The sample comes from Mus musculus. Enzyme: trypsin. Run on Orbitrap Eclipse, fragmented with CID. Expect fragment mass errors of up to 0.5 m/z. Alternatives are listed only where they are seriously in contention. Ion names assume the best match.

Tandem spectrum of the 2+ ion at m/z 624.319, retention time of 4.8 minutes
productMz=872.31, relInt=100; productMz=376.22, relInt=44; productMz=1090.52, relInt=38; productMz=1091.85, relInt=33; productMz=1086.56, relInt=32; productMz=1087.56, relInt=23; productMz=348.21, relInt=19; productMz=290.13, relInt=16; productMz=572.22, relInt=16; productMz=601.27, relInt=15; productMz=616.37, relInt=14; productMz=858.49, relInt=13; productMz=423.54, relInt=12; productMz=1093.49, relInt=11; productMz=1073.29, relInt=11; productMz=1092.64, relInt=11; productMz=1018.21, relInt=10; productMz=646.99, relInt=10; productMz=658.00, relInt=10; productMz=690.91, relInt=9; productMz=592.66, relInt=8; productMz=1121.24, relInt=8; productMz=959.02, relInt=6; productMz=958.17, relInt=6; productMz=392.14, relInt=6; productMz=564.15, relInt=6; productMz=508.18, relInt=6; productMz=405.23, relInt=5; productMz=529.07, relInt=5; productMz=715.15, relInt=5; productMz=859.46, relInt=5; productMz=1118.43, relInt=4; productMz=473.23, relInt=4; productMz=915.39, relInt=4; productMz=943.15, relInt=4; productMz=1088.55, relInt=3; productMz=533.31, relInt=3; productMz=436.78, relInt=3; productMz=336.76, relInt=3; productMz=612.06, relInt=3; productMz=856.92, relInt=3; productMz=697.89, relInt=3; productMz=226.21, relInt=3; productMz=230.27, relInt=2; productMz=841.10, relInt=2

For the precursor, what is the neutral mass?
Mass (neutral) 1246.623 Da, computed as (m/z − 1.00728) × 2.

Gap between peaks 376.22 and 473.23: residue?
The gap amounts to 97.01; the matching residue is proline (P) at residue mass 97.05.

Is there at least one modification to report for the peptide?
Yes. Mods: a TMTpro tag on the N-terminus.

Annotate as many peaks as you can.
290.13 y2 +DR, 646.99 y7, 872.31 y9 +PQ, 436.78 y9(2+), 376.22 b1 +[TMTpro]-A, 473.23 b2 +P, 601.27 b3 +Q, 658.00 b4 +G, 715.15 b5 +G, 958.17 b8 +GGE, 1073.29 b9 +D, 572.22 y6-H2O, 348.21 a1

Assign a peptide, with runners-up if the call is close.
[TMTpro]-APQGGGGEDR
Assignment confidence: 99%
Lower-ranked matches: none close